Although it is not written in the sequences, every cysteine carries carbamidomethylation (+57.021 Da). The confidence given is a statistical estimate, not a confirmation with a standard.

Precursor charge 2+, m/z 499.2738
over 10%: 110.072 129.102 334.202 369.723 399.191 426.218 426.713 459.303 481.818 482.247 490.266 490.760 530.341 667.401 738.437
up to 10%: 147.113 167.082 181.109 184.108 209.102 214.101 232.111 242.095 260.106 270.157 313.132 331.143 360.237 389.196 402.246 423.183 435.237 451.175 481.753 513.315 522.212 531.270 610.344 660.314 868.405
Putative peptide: QMAHAVRGK (prob. 0.99)
Chemical formula: C41H72N16O11S
Precursor mass error: +4.3 ppm
Intensity explained: 72%
Neutral mass: 996.533 Da
Residues whose order the peaks leave open: Q1-M2, R7-G8
Marked peaks: 147.113 -> y1; 360.237 -> y3; 459.303 -> y4; 530.341 -> y5; 667.401 -> y6; 334.202 -> y6^2+; 738.437 -> y7; 369.723 -> y7^2+; 260.106 -> b2; 331.143 -> b3; 426.218 -> b8^2+; 129.102 -> y1-18; 513.315 -> y5-17; 242.095 -> b2-18; 313.132 -> b3-18; 451.175 -> b4-17; 522.212 -> b5-17; 389.196 -> b7-17^2+; 232.111 -> a2; 490.266 -> parent-18^2+; 490.760 -> parent-17^2+; 181.109 -> int AH-28; 209.102 -> int AH; 110.072 -> imm(H)

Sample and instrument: This sample is of Homo sapiens origin. Recorded for this sample: strain: SUP-B15; material: cells; extract: HLA class I bound peptides (immunoprecipitation); method: Q Exactive. The fragments were produced by HCD.